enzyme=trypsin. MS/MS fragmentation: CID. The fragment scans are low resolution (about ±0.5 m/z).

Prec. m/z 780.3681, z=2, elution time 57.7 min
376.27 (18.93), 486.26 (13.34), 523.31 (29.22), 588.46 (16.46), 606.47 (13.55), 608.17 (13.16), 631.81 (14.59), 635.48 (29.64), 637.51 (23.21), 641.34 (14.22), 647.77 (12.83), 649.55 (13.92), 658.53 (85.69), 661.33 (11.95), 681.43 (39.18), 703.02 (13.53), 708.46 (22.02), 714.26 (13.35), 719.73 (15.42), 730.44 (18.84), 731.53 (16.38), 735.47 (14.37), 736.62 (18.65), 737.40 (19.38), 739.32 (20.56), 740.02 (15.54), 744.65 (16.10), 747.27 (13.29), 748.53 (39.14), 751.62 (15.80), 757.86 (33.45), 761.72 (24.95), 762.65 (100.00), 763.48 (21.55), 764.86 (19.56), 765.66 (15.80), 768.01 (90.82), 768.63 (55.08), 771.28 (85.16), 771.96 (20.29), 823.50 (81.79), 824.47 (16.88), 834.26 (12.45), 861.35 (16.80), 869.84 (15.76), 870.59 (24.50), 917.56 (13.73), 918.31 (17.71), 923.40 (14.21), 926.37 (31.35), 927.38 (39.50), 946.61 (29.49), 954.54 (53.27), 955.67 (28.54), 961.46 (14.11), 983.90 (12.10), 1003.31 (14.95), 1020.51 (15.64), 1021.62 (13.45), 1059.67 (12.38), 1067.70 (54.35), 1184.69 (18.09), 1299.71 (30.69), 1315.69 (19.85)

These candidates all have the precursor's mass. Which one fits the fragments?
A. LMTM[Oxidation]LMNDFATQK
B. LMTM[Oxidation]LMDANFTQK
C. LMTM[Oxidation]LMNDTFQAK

B, i.e. LMTM[Oxidation]LMDANFTQK. b and y ions with a match: 10 for A, 14 for B and 8 for C.

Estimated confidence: fairly confident, 95%
Peak assignments:
- 376.27: y3
- 523.31: y4
- 588.46: b5-H2O
- 606.47: b5
- 637.51: y5
- 658.53: y11^2
- 708.46: y6
- 737.40: b6
- 771.28: prec-H2O^2
- 823.50: y7
- 824.47: y7 13C
- 923.40: b8
- 954.54: y8
- 955.67: y8 13C
- 1020.51: b9-NH3
- 1067.70: y9
- 1184.69: b10
- 1315.69: y11